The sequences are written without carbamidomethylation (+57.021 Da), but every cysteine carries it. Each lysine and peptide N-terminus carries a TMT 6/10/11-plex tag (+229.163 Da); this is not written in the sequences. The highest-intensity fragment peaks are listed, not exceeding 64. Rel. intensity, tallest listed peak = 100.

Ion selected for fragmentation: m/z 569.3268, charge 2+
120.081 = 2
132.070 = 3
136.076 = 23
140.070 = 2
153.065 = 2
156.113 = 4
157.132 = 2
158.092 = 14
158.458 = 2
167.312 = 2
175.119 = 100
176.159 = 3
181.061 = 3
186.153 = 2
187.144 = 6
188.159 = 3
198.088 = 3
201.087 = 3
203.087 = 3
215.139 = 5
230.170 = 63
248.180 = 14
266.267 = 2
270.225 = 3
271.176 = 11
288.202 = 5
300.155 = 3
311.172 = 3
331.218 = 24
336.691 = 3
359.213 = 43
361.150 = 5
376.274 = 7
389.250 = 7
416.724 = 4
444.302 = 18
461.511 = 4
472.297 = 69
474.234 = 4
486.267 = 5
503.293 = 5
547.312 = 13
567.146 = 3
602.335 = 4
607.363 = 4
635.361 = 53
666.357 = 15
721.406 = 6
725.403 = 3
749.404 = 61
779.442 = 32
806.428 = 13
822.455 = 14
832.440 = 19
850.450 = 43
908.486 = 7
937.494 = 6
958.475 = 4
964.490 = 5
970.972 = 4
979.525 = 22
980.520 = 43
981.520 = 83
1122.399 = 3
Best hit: ELYNTIR - medium, 65% / EIYNTIR - very low, 30%
I/L variants: identical fragment masses.
Measured neutral mass: 1136.639 Da
Peak assignments for the leading candidate: 175.12 = y1 +R, 288.20 = y2 +I, 389.25 = y3 +T, 503.29 = y4 +N, 666.36 = y5 +Y, 779.44 = y6 +L, 359.21 = b1 +E, 472.30 = b2 +L, 635.36 = b3 +Y, 749.40 = b4 +N, 850.45 = b5 +T, 158.09 = y1-17, 271.18 = y2-17, 486.27 = y4-17, 832.44 = b5-18, 331.22 = a1, 444.30 = a2, 607.36 = a3, 721.41 = a4, 822.46 = a5, 187.14 = internal-TI-28, 215.14 = internal-TI, 136.08 = Imm-Y, 230.17 = tag ion

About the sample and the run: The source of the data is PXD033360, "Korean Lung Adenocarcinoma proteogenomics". The sample is from Homo sapiens. The sample: material: lung tissue; clinical group: never-smoker lung adenocarcinoma without EGFR or ALK alteration; extract: tryptic peptides, high-pH reversed-phase fraction, global proteome; fraction: 13. Digested with trypsin. Acquisition details: instrument Q Exactive, fragmentation HCD.